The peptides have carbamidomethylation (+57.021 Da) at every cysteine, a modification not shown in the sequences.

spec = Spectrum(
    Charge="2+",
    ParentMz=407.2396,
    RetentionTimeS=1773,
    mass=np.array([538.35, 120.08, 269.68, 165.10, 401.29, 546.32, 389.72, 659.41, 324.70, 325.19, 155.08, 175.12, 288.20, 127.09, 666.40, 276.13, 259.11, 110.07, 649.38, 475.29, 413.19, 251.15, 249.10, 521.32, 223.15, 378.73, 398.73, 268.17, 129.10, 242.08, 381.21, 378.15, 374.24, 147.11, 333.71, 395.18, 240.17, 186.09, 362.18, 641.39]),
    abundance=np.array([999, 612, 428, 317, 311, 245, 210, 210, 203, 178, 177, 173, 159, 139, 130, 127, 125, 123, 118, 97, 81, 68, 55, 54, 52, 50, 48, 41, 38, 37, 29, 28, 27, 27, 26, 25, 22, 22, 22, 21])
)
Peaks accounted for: 175.12 is y1 +R, 288.20 is y2 +L, 401.29 is y3 +I, 538.35 is y4 +H, 269.68 is y4++, 666.40 is y5 +Q, 333.71 is y5++, 276.13 is b2 +FQ, 413.19 is b3 +H, 521.32 is y4-NH3, 649.38 is y5-NH3, 325.19 is y5-NH3++, 259.11 is b2-NH3, 395.18 is b3-H2O, 398.73 is p-NH3++, 223.15 is internal-HI-CO, 251.15 is internal-HI, 110.07 is H immonium, 120.08 is F immonium
Proposed sequence: FQHILR
Posterior probability: 50%
Close rivals: FQHLLR 50%
I/L variants: identical fragment masses.
Measured neutral mass: 812.465 Da

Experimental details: In terms of species, the sample is from Homo sapiens. Digestion of the proteins employed trypsin. Precursor fragmentation: HCD.